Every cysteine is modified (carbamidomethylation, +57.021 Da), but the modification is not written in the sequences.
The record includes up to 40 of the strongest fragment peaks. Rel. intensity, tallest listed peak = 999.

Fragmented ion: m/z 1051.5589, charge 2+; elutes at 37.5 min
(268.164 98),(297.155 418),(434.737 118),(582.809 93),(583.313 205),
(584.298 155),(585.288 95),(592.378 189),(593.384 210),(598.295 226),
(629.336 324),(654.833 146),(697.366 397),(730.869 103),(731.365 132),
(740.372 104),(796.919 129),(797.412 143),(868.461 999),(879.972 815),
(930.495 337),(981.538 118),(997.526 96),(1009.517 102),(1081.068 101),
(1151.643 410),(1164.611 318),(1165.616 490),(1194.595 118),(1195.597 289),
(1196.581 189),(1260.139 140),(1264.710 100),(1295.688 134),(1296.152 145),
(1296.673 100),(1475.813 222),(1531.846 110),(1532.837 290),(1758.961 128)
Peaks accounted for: 797.412 -> y7, 868.461 -> y8, 981.538 -> y9, 1151.643 -> y11, 1264.710 -> y12, 1475.813 -> y14, 1532.837 -> y15, 1758.961 -> y17, 879.972 -> y17^2, 930.495 -> y18^2
Candidate peptides:
* IETPEGPNIGLIASLSTYAR (90%)
Modified residues: none | Monoisotopic mass: 2101.1055 Da | Explained intensity: 39% | Bond coverage: 9 of 19 | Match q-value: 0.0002 | Source protein: DNA-directed RNA polymerase subunit beta (rpoB, Q1D7U3) | Protein positions: 583-602 | Termini: one end was not made by the enzyme | Residues the ladder does not order: I1-E2, P4-E5, P7-N8, G10-L11, S14-R20

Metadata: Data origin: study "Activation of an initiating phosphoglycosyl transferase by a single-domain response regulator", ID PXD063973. Organism of origin: Myxococcus xanthus DK 1622. Sample conditions: strain: DK1622 background; material: cells. Digest: trypsin. The mass spectrometer used was Orbitrap Exploris 480, with HCD as the fragmentation method.